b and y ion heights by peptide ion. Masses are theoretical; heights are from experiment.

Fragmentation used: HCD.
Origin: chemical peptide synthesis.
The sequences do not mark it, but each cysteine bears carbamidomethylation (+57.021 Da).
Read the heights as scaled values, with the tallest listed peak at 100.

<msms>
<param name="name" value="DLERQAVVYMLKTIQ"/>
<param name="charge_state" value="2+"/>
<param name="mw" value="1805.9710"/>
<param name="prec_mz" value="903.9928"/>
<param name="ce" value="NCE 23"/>
<x>774.416 830.958 147.076 911.495 846.479 1318.682 489.303 260.160 1074.558 1205.598 812.426 723.892 229.118 537.783 659.845 602.387 603.303 361.208</x>
<RelativeIntensity>100 97 55 34 27 27 21 17 16 16 14 13 10 9 9 8 8 6</RelativeIntensity>
<annotation>"b13^2+" "b14^2+" "y1" "b8" "y14^2+" "b11" "y4" "y2" "b9" "b10" "b7" "b12^2+" "b2" "b9^2+" "b11^2+" "y5" "b10^2+" "y3"</annotation>
</msms>

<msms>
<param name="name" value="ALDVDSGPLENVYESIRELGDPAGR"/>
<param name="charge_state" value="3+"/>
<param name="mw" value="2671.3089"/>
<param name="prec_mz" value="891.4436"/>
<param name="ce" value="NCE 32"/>
<x>400.230 300.155 1137.553 1080.040 1008.013 1036.524 185.128 838.424 1244.601 902.945 1187.088 731.868 585.815 175.119 399.224 514.251 781.402 959.487 572.279 650.336 685.363 601.283 658.304 814.405</x>
<RelativeIntensity>100 49 34 33 30 27 18 13 11 7 7 5 4 3 3 3 3 3 2 2 2 1 1 1</RelativeIntensity>
<annotation>"y4" "b3" "y21^2+" "y20^2+" "y18^2+" "y19^2+" "b2" "y15^2+" "y23^2+" "y16^2+" "y22^2+" "y13^2+" "y11^2+" "y1" "b4" "b5" "y14^2+" "y17^2+" "y6" "y12^2+" "y7" "b6" "b7" "y8"</annotation>
</msms>

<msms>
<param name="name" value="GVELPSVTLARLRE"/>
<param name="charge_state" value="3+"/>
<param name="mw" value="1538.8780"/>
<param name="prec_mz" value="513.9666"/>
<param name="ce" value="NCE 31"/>
<x>571.338 692.401 627.880 157.097 286.140 148.060 522.812 399.224 562.327 479.296 618.869</x>
<RelativeIntensity>100 65 30 19 18 5 4 2 2 1 1</RelativeIntensity>
<annotation>"y10^2+" "y12^2+" "y11^2+" "b2" "b3" "y1" "y9^2+" "b4" "b11^2+" "y8^2+" "b12^2+"</annotation>
</msms>

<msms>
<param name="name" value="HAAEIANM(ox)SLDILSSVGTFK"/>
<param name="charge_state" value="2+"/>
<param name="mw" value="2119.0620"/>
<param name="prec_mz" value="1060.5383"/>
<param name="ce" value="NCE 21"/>
<x>522.267 452.250 209.103 1598.809 593.304 409.183 725.383 1527.772 951.551 1282.610 838.467 1395.694 1266.694 1066.578 1169.526 854.383 1911.973 1668.826 1054.499 1711.894 638.351 294.181 280.140 707.347 992.009 1413.729 956.490 551.319 395.229 1482.726 941.415 987.485 856.450 913.951 1179.662 1569.758</x>
<RelativeIntensity>100 80 78 66 63 55 51 44 42 42 38 38 37 36 35 31 30 29 28 28 26 23 21 20 20 20 17 15 13 12 10 10 8 8 8 8</RelativeIntensity>
<annotation>"b5" "y4" "b2" "y15" "b6" "b4" "y7" "y14" "y9" "b12" "y8" "b13" "y12" "y10" "b11" "b8" "y18" "b16" "b10" "y16" "y6" "y2" "b3" "b7" "y19^2+" "y13" "y18^2+" "y5" "y3" "b14" "b9" "b19^2+" "y16^2+" "b18^2+" "y11" "b15"</annotation>
</msms>

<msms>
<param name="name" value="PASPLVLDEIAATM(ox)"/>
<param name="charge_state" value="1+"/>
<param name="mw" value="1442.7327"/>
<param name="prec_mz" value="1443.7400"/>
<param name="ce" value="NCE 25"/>
<x>1035.572 1106.609 922.488 1177.646 793.445 565.334 678.419 1278.694 466.266 1188.618 879.413 256.129 409.175 267.101 338.138 522.259 978.481 1275.650 651.302 766.329 166.053</x>
<RelativeIntensity>100 82 74 70 46 43 42 40 16 13 11 5 5 4 4 4 4 4 3 3 1</RelativeIntensity>
<annotation>"b10" "b11" "b9" "b12" "b8" "b6" "b7" "b13" "b5" "y11" "y8" "b3" "y4" "y2" "y3" "y5" "y9" "y12" "y6" "y7" "y1"</annotation>
</msms>

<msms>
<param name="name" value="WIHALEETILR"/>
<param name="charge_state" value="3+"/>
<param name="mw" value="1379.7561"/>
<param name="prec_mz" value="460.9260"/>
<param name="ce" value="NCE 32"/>
<x>502.335 288.203 401.287 175.119 631.377 437.230 508.267 760.420 621.351 750.393 944.541 541.304 873.504 879.436 201.147 251.671 375.700 440.222 597.846 254.637 300.171 980.484</x>
<RelativeIntensity>100 98 74 57 54 35 32 23 16 15 11 10 8 6 5 3 2 2 2 1 1 1</RelativeIntensity>
<annotation>"y4" "y2" "y3" "y1" "y5" "b3" "b4" "y6" "b5" "b6" "y8" "y9^2+" "y7" "b7" "y3^2+" "y4^2+" "b6^2+" "b7^2+" "y10^2+" "b4^2+" "b2" "b8"</annotation>
</msms>